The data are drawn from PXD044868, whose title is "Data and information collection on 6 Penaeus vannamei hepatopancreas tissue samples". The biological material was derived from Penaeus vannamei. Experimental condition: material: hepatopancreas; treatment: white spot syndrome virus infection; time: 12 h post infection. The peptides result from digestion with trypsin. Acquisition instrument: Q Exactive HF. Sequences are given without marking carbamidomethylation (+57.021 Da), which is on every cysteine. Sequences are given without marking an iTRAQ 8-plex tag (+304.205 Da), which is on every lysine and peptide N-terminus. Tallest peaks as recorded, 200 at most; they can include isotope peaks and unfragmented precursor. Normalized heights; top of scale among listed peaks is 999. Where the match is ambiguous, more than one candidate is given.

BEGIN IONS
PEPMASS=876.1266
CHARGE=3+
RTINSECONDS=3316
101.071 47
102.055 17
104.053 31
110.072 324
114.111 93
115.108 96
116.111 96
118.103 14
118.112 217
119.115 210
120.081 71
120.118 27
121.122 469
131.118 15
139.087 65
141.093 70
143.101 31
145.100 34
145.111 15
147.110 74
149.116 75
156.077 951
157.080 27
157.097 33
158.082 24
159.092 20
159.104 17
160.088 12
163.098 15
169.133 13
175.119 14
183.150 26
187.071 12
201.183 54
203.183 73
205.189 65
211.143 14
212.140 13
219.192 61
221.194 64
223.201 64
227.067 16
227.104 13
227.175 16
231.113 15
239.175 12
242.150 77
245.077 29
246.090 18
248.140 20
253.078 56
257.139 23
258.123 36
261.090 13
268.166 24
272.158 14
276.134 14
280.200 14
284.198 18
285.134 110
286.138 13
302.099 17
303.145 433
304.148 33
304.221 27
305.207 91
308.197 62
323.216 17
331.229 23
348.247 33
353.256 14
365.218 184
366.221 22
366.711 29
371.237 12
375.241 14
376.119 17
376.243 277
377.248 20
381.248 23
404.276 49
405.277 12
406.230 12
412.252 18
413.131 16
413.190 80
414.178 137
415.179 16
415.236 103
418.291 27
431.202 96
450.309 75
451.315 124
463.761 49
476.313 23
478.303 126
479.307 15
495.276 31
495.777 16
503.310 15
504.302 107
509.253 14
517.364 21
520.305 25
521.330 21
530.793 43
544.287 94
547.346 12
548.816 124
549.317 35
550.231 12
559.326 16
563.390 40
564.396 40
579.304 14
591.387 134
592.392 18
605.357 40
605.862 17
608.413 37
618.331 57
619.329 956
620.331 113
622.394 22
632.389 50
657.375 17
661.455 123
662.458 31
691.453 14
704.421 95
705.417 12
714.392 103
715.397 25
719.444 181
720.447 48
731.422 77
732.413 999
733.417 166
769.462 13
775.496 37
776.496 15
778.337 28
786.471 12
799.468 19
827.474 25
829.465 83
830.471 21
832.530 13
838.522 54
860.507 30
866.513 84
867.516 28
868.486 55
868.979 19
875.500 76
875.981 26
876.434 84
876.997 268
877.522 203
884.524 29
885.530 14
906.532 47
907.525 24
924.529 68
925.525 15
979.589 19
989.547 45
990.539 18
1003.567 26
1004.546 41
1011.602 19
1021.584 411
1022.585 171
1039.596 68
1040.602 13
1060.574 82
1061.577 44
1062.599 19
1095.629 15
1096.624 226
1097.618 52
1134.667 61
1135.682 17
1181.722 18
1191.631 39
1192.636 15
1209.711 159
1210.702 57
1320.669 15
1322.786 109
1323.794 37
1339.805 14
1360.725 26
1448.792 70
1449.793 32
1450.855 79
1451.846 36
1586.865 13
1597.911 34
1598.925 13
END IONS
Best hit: VLDVEEAMEDEGVMNPLK
Estimated confidence: fairly confident
Modifications: only the fixed ones
Molecular formula: C99[13C]14H188N26[15N]2O38S2
Error: +3.4 ppm
Explained intensity: 15%
Backbone bonds with an ion: 13 of 17
Neutral mass: 2625.358 Da
Residues whose order the peaks leave open: V4-E5, D10-G12, P16-L17
Ions assigned: 102.055 [Imm-E], 104.053 [Imm-M], 114.111 [reporter], 115.108 [reporter], 116.111 [reporter], 118.103 [reporter], 118.112 [reporter], 119.115 [reporter], 120.118 [reporter], 121.122 [reporter], 331.229 [y3^2], 404.276 [b1], 405.277 [b1 iso1], 451.315 [y1], 503.310 [y6^2], 517.364 [b2], 632.389 [b3], 661.455 [y3], 662.458 [y3 iso1], 775.496 [y4], 776.496 [y4 iso1], 860.507 [b5], 906.532 [y5], 989.547 [b6], 1060.574 [b7], 1061.577 [b7 iso1], 1191.631 [b8], 1192.636 [b8 iso1], 1320.669 [b9]